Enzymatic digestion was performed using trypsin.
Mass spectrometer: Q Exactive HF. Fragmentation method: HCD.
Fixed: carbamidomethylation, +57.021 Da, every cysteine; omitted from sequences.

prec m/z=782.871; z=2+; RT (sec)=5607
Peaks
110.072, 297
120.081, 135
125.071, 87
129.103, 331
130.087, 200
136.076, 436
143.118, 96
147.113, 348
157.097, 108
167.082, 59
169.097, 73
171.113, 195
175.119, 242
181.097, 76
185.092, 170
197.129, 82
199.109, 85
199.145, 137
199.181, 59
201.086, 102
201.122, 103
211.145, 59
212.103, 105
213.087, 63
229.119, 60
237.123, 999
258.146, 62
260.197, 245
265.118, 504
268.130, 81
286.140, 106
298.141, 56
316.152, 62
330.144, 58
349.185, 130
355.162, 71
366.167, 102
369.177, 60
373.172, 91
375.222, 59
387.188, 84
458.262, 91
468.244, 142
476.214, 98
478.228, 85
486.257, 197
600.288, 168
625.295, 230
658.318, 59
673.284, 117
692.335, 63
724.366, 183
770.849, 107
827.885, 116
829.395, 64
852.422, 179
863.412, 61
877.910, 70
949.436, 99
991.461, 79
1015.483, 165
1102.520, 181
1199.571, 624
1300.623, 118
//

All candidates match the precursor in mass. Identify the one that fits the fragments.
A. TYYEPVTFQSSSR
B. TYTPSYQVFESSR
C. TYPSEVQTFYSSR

B fits best. Series b and y, matched ions: 4 for A, 13 for B and 4 for C.

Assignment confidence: 0.99
Identified fragments: imm(F) 120.081, imm(Y) 136.076, int. PS-CO 157.097, int. PS-H2O 167.082, int. TP-CO 171.113, y1 175.119, int. TP-H2O 181.097, int. PS 185.092, int. TP 199.109, a2 237.123, b2 265.118, int. TPS-H2O 268.130, int. TPS 286.140, y3 349.185, b3 366.167, int. PSYQ 476.214, y4 478.228, y10++ 600.288, y5 625.295, y6 724.366, y7 852.422, y8 1015.483, y9 1102.520, y10 1199.571, y11 1300.623